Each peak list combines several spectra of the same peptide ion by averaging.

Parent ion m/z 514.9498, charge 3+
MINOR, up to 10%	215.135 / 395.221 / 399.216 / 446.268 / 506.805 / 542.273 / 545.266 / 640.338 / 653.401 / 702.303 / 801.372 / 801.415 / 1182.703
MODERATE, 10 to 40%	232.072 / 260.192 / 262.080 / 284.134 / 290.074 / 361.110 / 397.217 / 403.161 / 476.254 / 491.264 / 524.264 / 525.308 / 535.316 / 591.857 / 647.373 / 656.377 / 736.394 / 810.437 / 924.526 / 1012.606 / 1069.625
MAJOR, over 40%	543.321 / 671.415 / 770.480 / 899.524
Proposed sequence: AC(cam)ELGLEVKPWIK
Certainty: firm, 99%
PTMs: carbamidomethylation on C2
Molecular formula: C71H115N17O19S
Share of listed intensity explained: 84%
Cleavages seen: 11 of 12
Stretches of unproven order: I12-K13
Fragment assignments:
  232.072 b2
  260.192 y2
  262.080 int C(cam)E-CO
  284.134 int PW
  290.074 int C(cam)E
  361.110 b3
  397.217 int PWI
  399.216 int GLEV
  403.161 int C(cam)EL
  446.268 y3
  491.264 y12+++
  506.805 y8++
  525.308 y4-H2O
  535.316 y9++
  543.321 y4
  591.857 y10++
  647.373 y11-H2O++
  656.377 y11++
  671.415 y5
  736.394 y12++
  770.480 y6
  899.524 y7
  1012.606 y8
  1069.625 y9
  1182.703 y10

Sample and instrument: Sample origin: Zea mays. Precursors were fragmented using CID.